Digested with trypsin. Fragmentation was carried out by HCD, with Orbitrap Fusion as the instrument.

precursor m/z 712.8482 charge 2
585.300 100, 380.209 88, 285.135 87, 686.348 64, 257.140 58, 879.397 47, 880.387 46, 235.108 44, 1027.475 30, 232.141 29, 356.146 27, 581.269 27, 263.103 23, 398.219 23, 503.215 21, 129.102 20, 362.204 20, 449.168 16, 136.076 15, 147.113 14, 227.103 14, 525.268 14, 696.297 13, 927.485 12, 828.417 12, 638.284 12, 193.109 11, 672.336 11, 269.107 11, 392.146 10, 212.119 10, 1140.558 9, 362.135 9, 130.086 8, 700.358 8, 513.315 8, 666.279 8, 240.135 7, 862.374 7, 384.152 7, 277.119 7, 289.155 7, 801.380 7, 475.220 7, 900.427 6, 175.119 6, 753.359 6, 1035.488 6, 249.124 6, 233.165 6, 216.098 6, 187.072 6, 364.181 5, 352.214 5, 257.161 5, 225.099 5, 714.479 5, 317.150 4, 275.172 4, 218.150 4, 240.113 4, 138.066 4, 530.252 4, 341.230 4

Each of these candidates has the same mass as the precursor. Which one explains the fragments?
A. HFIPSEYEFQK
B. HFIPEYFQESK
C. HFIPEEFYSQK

HFIPEEFYSQK, candidate C. Matches among the b and y ions: 6 for A, 6 for B and 12 for C.

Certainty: 99%
Matched peaks: {"b3-H2O+": 380.21, "b2+": 285.14, "a2+": 257.14, "y8+": 1027.48, "int PEE": 356.15, "b3+": 398.22, "int PEEF": 503.22, "y1-H2O+": 129.10, "y3+": 362.20, "immonium Y": 136.08, "y1+": 147.11, "y4+": 525.27, "y5+": 672.34, "y9+": 1140.56, "y1-NH3+": 130.09, "int PEEFY": 666.28, "y6+": 801.38, "b7+": 900.43, "b6+": 753.36, "y2-H2O+": 257.16, "y2+": 275.17}